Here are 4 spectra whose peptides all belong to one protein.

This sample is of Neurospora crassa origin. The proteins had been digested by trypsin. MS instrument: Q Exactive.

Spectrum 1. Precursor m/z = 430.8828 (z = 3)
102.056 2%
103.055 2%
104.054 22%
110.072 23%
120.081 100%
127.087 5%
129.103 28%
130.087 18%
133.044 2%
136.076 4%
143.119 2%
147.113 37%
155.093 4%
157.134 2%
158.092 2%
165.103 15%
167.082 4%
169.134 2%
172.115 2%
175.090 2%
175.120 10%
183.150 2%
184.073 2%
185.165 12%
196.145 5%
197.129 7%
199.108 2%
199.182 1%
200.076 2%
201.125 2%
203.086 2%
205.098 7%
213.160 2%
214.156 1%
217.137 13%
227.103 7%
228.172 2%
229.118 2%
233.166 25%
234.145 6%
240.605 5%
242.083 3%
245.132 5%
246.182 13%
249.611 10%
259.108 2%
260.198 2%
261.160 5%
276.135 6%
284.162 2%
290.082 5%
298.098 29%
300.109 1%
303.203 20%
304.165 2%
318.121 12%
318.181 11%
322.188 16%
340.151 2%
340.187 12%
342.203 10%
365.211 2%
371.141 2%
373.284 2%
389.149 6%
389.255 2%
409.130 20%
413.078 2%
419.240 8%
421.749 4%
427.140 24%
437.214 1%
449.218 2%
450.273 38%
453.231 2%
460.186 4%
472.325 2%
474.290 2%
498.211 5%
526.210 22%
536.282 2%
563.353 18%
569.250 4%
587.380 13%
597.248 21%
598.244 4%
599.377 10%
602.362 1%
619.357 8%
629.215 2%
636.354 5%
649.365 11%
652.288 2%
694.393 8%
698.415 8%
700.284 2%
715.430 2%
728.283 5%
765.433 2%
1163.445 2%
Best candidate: HC(cam)EVAMIFGVK (very strong, 99%)
Ion assignments:
* 102.056 = immonium E
* 104.054 = immonium M
* 110.072 = immonium H
* 120.081 = immonium F
* 129.103 = y1-H2O
* 130.087 = y1-NH3
* 133.044 = immonium C(cam)
* 147.113 = y1
* 175.090 = internal AM-CO
* 201.125 = internal EV-CO
* 203.086 = internal AM
* 205.098 = internal FG
* 217.137 = internal MI-CO
* 228.172 = y2-H2O
* 229.118 = internal EV
* 233.166 = internal IF-CO
* 245.132 = internal MI
* 246.182 = y2
* 261.160 = internal IF
* 290.082 = internal C(cam)E
* 298.098 = b2
* 303.203 = y3
* 304.165 = internal FGV
* 318.181 = internal IFG
* 371.141 = internal C(cam)EV-H2O
* 389.149 = internal C(cam)EV
* 409.130 = b3-H2O
* 427.140 = b3
* 450.273 = y4
* 460.186 = internal C(cam)EVA
* 498.211 = a4
* 526.210 = b4
* 563.353 = y5
* 569.250 = a5
* 597.248 = b5
* 694.393 = y6
* 728.283 = b6
* 765.433 = y7

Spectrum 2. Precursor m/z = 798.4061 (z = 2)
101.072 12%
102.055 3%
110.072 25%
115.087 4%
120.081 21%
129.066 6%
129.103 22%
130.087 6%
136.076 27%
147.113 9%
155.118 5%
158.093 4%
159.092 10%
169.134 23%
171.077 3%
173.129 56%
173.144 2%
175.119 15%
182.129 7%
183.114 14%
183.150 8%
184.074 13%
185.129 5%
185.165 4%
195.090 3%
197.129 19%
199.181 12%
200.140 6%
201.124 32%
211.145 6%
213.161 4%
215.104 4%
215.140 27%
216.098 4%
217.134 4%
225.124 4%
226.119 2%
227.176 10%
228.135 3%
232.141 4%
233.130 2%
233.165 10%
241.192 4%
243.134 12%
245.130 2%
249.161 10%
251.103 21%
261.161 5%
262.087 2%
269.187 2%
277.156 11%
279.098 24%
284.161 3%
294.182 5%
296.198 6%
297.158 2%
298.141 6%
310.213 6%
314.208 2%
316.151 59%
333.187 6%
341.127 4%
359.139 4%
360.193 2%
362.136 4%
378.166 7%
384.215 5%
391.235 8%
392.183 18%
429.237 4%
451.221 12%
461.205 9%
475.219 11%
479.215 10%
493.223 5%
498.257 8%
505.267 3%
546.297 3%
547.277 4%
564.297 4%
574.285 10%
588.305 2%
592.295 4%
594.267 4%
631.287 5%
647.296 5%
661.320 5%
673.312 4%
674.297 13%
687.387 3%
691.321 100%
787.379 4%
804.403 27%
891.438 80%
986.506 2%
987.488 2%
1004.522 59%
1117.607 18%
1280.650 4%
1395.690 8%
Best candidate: TVDYLLSLPTC(cam)TGR (very strong, 99%)
Ion assignments:
* 136.076 = immonium Y
* 158.093 = y1-NH3
* 173.129 = a2
* 175.119 = y1
* 183.114 = b2-H2O
* 183.150 = internal LP-CO
* 199.181 = internal LL-CO
* 201.124 = b2
* 211.145 = internal LP
* 215.104 = internal VD
* 227.176 = internal LL
* 232.141 = y2
* 249.161 = internal YL-CO
* 251.103 = internal DY-CO
* 262.087 = internal TC(cam)
* 277.156 = internal YL
* 279.098 = internal DY
* 296.198 = internal LLS-H2O
* 298.141 = b3-H2O
* 314.208 = internal LLS
* 316.151 = b3
* 333.187 = y3
* 341.127 = internal PTC(cam)-H2O
* 359.139 = internal PTC(cam)
* 378.166 = internal VDY
* 392.183 = internal DYL
* 451.221 = a4
* 461.205 = b4-H2O
* 479.215 = b4
* 493.223 = y4
* 505.267 = internal DYLL
* 574.285 = b5-H2O
* 592.295 = b5
* 594.267 = y5
* 673.312 = y6-H2O
* 674.297 = y6-NH3
* 691.321 = y6
* 787.379 = y7-NH3
* 804.403 = y7
* 891.438 = y8
* 986.506 = y9-H2O
* 987.488 = y9-NH3
* 1004.522 = y9
* 1117.607 = y10
* 1395.690 = y12

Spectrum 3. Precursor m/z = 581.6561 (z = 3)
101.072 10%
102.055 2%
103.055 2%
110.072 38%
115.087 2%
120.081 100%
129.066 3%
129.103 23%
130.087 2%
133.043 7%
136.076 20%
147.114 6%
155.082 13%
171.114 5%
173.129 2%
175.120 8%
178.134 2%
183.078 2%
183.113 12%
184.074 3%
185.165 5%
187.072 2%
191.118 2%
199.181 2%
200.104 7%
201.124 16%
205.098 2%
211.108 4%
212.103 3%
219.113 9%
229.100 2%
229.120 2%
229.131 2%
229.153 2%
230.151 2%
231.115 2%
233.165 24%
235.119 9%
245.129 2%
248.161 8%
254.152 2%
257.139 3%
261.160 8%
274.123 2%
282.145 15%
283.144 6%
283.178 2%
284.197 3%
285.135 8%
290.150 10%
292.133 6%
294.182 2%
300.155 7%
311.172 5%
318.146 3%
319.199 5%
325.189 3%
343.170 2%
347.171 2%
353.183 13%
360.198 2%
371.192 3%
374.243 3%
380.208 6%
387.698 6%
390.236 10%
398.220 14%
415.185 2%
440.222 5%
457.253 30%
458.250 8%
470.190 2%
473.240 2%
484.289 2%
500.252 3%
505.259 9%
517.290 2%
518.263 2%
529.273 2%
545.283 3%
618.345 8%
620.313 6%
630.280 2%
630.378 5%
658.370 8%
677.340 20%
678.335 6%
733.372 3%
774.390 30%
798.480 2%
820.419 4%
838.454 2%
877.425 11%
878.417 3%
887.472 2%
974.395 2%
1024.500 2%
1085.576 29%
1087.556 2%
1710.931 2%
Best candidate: IFLFHPTIPGYPNAR (strong, 90%)
Ion assignments:
* 110.072 = immonium H
* 120.081 = immonium F
* 136.076 = immonium Y
* 155.082 = internal PG
* 175.120 = y1
* 212.103 = internal PN
* 229.131 = y4++
* 233.165 = a2
* 235.119 = internal HP
* 257.139 = internal FH-CO
* 261.160 = b2
* 285.135 = internal FH
* 318.146 = internal PGY
* 343.170 = y3-NH3
* 360.198 = y3
* 374.243 = b3
* 387.698 = y7++
* 398.220 = internal LFH
* 440.222 = y4-NH3
* 457.253 = y4
* 620.313 = y5
* 630.378 = a5
* 658.370 = b5
* 677.340 = y6
* 733.372 = y13-NH3++
* 774.390 = y7
* 838.454 = b7-H2O
* 887.472 = y8
* 1085.576 = y10

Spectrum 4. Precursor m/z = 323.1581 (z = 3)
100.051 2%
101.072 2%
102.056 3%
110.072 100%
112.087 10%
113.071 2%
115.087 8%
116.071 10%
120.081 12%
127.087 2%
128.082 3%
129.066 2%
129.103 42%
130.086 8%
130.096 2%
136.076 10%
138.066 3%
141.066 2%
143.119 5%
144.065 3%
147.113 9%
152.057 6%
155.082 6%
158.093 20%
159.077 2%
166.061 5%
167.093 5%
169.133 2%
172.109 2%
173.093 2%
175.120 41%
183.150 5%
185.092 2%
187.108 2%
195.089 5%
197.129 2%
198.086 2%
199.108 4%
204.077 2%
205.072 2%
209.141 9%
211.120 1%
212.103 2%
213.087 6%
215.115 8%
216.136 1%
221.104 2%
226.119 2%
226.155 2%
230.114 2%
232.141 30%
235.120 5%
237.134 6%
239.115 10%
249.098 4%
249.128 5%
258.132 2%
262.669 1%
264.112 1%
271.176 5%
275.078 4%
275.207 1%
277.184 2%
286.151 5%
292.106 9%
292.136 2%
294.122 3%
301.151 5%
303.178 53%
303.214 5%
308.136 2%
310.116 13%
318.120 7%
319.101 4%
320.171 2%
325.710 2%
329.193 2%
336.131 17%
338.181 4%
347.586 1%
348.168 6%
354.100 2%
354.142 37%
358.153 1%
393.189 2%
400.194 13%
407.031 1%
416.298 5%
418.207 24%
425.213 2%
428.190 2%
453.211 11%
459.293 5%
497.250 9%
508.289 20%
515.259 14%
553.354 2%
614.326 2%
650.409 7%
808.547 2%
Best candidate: DTHVPDAGR (very strong, 99%)
Ion assignments:
* 101.072 = internal AG-CO
* 110.072 = immonium H
* 112.087 = immonium R-NH3
* 129.066 = internal AG
* 158.093 = y1-NH3
* 169.133 = internal VP-CO
* 175.120 = y1
* 185.092 = internal PD-CO
* 197.129 = internal VP
* 209.141 = internal HV-CO
* 211.120 = internal TH-CO
* 213.087 = internal PD
* 215.115 = y2-NH3
* 221.104 = internal TH-H2O
* 232.141 = y2
* 237.134 = internal HV
* 239.115 = internal TH
* 249.128 = y5-H2O++
* 258.132 = y5++
* 286.151 = y3-NH3
* 303.178 = y3
* 320.171 = internal THV-H2O
* 336.131 = b3-H2O
* 338.181 = internal THV
* 354.142 = b3
* 400.194 = y4-H2O
* 418.207 = y4
* 425.213 = a4
* 453.211 = b4
* 497.250 = y5-H2O
* 515.259 = y5
* 614.326 = y6

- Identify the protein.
  Dienelactone hydrolase (NCU09600, Q7SC83).

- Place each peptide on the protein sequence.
  IFLFHPTIPGYPNAR (23-37), TVDYLLSLPTCTGR (112-125), HCEVAMIFGVK (202-212), DTHVPDAGR (213-221).

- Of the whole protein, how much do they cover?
  The peptides include 49 of the 295 residues of the protein (17%).